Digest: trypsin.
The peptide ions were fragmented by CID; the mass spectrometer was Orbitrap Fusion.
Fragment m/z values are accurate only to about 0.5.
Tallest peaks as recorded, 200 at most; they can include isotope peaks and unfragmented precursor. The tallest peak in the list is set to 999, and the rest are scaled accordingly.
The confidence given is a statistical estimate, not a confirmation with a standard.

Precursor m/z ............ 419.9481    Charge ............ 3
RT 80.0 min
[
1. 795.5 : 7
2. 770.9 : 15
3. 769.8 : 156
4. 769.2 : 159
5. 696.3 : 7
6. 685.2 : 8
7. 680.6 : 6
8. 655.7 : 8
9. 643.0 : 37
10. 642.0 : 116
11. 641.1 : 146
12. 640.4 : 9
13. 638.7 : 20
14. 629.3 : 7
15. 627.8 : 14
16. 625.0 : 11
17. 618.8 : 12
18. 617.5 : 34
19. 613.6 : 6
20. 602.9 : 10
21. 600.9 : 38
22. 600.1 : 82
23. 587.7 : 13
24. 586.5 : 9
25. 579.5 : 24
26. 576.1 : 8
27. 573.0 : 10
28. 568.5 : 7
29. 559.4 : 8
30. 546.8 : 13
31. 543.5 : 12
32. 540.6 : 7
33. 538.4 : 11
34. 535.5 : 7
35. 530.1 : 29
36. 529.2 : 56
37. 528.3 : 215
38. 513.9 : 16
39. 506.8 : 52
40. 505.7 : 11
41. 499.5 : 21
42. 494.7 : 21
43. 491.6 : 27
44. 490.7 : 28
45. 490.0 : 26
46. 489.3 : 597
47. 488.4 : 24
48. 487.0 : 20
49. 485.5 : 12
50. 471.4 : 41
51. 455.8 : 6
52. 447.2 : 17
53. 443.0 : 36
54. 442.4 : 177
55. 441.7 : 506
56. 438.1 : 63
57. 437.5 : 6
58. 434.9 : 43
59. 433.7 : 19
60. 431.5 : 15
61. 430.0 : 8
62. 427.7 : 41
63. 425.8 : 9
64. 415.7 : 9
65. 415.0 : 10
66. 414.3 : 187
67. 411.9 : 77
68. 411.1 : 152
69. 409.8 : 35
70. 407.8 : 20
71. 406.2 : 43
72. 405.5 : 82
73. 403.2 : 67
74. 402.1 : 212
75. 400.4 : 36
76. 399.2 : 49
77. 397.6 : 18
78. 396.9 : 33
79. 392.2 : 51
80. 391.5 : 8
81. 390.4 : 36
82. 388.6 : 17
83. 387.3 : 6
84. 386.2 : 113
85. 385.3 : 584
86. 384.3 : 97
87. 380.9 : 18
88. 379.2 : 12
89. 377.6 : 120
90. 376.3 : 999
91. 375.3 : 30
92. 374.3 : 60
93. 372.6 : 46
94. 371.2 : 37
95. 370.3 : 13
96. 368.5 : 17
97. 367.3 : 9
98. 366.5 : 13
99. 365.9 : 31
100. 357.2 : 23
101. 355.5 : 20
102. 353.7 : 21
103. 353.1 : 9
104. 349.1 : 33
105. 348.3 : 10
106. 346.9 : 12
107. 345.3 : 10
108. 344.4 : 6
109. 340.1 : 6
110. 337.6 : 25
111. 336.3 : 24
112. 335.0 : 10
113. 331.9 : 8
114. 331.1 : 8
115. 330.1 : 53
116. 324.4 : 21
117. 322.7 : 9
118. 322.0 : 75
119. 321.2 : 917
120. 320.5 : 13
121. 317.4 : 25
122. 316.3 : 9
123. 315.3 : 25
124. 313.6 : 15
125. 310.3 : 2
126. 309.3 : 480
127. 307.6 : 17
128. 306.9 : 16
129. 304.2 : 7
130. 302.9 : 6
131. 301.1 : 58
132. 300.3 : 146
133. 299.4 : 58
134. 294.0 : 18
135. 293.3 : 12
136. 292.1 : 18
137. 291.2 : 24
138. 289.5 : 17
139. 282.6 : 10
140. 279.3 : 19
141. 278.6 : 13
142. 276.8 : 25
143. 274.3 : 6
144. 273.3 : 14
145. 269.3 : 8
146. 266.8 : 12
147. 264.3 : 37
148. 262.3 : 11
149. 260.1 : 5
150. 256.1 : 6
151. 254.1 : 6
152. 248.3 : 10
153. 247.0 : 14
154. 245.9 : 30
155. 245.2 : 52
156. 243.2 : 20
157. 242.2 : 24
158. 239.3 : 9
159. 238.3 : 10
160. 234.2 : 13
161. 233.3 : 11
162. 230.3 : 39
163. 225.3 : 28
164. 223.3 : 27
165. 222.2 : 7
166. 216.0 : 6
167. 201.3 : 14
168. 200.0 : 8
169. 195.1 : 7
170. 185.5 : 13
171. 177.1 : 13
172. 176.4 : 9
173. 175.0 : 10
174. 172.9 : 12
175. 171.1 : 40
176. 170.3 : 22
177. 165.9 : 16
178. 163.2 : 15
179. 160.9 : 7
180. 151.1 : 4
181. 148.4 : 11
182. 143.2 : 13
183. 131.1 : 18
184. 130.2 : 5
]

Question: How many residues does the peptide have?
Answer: It contains 7 residues.

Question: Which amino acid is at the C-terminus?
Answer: Lysine (K).

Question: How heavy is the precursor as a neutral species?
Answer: The m/z less the proton mass (1.00728), all multiplied by 3, is 1256.822 Da.

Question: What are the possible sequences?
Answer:
  (+229.16)-AINLQIK(+229.16) 95%

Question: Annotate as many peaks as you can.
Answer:
309.3	y3(2+)
321.2	b4(2+)
376.3	y1
385.3	b5(2+)
441.7	b6(2+)
489.3	y2
528.3	b3
529.2	b3 13C

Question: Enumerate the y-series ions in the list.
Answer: y1, y2 and y3.

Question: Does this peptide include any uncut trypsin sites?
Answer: Zero.

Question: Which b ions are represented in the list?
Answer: b3, b4, b5 and b6.

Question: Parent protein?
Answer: Plexin-A2 (PLXNA2, O75051), residues 362 to 368.